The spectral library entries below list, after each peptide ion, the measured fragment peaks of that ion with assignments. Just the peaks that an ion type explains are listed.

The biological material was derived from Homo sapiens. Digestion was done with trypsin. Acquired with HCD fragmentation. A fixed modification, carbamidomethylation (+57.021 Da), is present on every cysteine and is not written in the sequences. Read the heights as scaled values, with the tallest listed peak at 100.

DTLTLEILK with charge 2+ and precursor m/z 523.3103
129.103	11	y1-H2O
147.114	24	y1
189.088	31	a2
199.072	17	b2-H2O
217.083	33	b2
260.198	32	y2
312.157	14	b3-H2O
344.183	32	int TLE
457.268	18	int LTLE
502.330	17	y4
615.414	49	y5
716.458	100	y6
829.546	57	y7
Confidence: confident